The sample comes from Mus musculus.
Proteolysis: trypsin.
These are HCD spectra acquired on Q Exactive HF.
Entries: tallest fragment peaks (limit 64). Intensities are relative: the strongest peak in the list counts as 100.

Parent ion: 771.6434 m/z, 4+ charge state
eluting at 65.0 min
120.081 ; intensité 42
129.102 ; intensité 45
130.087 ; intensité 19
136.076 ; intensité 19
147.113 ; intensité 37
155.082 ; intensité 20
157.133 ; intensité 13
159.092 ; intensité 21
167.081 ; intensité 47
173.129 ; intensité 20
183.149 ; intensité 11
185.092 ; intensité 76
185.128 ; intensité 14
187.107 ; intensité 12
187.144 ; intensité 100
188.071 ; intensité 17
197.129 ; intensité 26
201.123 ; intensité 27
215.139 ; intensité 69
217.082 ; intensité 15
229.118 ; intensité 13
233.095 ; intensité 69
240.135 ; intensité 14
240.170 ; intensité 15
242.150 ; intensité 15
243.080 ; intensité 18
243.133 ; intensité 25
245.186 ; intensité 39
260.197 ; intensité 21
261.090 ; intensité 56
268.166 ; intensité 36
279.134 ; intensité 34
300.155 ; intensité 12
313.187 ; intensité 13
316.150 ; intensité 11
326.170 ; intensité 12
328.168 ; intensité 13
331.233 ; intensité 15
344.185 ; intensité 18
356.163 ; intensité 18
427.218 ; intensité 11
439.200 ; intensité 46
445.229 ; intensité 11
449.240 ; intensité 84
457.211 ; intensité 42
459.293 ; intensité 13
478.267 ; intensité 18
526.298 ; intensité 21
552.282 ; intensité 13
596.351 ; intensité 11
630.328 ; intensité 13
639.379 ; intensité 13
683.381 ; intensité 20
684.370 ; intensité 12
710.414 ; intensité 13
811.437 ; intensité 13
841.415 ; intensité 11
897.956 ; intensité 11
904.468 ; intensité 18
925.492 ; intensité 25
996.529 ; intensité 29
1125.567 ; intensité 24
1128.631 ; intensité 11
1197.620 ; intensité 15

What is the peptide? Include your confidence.
EMITLETTLEKLEGELQEANQSHQALK
Confidence: 0.99

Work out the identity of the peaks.
mz,ion
129.102,y1-H2O
130.087,y1-NH3
147.113,y1
233.095,a2
243.080,b2-H2O
260.197,y2
261.090,b2
300.155,int(LEG)
313.187,int(QAL)
331.233,y3
356.163,b3-H2O
445.229,int(TLET)
457.211,b4-H2O
459.293,y4
596.351,y5
683.381,y6
811.437,y7
841.415,y15^2
897.956,y16^2
925.492,y8
996.529,y9
1125.567,y10

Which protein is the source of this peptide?
V-type proton ATPase 116 kDa subunit a 4 (Atp6v0a4, Q920R6), residues 92 to 118.

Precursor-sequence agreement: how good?
Theoretical m/z = 771.6446, thus error = -1.5 ppm.